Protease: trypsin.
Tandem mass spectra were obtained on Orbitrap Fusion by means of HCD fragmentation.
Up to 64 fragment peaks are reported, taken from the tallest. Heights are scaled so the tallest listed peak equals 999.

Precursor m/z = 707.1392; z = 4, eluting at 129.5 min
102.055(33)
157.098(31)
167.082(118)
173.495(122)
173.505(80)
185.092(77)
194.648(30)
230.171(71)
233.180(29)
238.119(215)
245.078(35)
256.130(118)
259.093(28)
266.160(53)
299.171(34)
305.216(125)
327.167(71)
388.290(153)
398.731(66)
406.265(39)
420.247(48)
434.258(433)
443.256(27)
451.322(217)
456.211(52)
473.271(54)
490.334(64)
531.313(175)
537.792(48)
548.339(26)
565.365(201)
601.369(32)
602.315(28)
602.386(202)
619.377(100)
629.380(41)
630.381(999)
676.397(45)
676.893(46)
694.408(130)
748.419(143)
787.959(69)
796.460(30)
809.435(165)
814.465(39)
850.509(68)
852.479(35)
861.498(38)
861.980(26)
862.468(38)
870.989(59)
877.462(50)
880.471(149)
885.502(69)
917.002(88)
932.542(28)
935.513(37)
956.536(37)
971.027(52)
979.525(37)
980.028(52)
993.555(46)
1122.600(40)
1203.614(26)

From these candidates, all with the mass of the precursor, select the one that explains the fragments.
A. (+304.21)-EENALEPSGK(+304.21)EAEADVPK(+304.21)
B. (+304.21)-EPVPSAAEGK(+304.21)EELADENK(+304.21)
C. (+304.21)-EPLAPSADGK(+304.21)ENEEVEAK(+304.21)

B: (+304.21)-EPVPSAAEGK(+304.21)EELADENK(+304.21). The counts of b and y ions that match are 2 for A, 19 for B and 7 for C.

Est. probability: 99%
Annotated peaks: imm E (102.055); internal PS-CO (157.098); internal PS-H2O (167.082); internal PS (185.092); internal PSA-H2O (238.119); internal DE (245.078); internal PSA (256.130); internal EE (259.093); whole tag (305.216); internal PSAA (327.167); a1 (406.265); b1 (434.258); y1 (451.322); internal PSAAE (456.211); internal GK(+304.21) (490.334); b2 (531.313); y2-NH3 (548.339); y2 (565.365); internal EGK(+304.21)-H2O (601.369); a3 (602.386); internal EGK(+304.21) (619.377); b3 (630.381); y3-H2O (676.397); y3 (694.408); internal EGK(+304.21)E (748.419); b10 2+ (787.959); b5-H2O (796.460); y4 (809.435); b5 (814.465); b11 2+ (852.479); y10-H2O 2+ (861.980); y5-H2O (862.468); y10 2+ (870.989); y5 (880.471); b6 (885.502); b12 2+ (917.002); y11 2+ (935.513); b7 (956.536); y12 2+ (971.027); y6 (993.555); y7 (1122.600)